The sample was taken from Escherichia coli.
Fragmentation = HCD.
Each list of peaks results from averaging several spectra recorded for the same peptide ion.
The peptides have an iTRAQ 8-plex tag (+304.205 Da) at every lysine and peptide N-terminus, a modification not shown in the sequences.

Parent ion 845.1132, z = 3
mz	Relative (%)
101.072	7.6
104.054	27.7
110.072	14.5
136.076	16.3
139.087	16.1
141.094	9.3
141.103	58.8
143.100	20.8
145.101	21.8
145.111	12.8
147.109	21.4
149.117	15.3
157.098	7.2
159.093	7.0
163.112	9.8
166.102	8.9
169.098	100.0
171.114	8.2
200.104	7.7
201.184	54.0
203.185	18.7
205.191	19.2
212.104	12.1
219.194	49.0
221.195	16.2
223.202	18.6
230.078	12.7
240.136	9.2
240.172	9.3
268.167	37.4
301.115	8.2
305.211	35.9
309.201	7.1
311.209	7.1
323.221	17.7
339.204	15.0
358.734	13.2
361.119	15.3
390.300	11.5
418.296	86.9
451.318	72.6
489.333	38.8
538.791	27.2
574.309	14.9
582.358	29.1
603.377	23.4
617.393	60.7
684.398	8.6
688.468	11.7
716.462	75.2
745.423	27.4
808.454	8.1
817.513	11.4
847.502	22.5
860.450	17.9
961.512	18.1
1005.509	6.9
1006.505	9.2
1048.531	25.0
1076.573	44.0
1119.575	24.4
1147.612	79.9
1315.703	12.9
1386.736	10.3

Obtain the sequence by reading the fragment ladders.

The precursor appears at m/z 845.1132 with charge 3+; its neutral mass is 2532.318 Da.

Stepping through the y ions from the C-terminus, beginning from water plus a proton (19.018):
y1 451.318: +432.300 = K(+304.21)
y2 582.358: +131.040 = M
y3 745.423: +163.065 = Y
y4 860.450: +115.027 = D
y6 1048.531: +188.081 = possibly G + M, or S + T
y7 1119.575: +71.044 = A
y 1386.736: +267.161 = a gap, not read here
Gap from the last y ion to MH+: 1146.59 = a gap, not read here

b ions, from the N-terminus, starting at a proton (1.007):
b1 418.296: +417.289 = L/I with the terminal +304.21
b2 489.333: +71.037 = A
b3 617.393: +128.060 = Q
b4 716.462: +99.069 = V
b5 847.502: +131.040 = M
b7 1076.573: +229.071 = possibly D + N
b8 1147.612: +71.039 = A
b10 1315.703: +168.091 = possibly A + P

Across the two ladders, b 1315.703 to the complement of y 1119.575: 99.05 = V

Result: LAQVM[229.071 Da]A[168.091 Da]VA[188.081 Da]DYMK, incomplete where a mass is shown. Each L may be isoleucine.

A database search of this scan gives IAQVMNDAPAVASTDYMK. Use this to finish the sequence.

229.071: ND, 229.070 by calculation
168.091: PA, 168.090 by calculation
188.081: ST, 188.080 by calculation
Total: 2532.318 Da calculated, 2532.318 Da from the precursor.

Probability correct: 0.99
Labelled peaks:
m/z 101.07: imm(Q)
m/z 104.05: imm(M)
m/z 136.08: imm(Y)
m/z 141.10: AP-CO internal
m/z 169.10: AP internal
m/z 171.11: AV internal
m/z 200.10: AQ internal
m/z 230.08: ND internal
m/z 240.14: APA internal
m/z 268.17: PAV internal
m/z 301.12: NDA internal
m/z 305.21: cleaved tag
m/z 339.20: APAV internal
m/z 361.12: MND internal
m/z 390.30: a1
m/z 418.30: b1
m/z 451.32: y1
m/z 489.33: b2
m/z 582.36: y2
m/z 617.39: b3
m/z 688.47: a4
m/z 716.46: b4
m/z 745.42: y3
m/z 847.50: b5
m/z 860.45: y4
m/z 1048.53: y6
m/z 1076.57: b7
m/z 1119.58: y7
m/z 1147.61: b8
m/z 1315.70: b10
m/z 1386.74: y10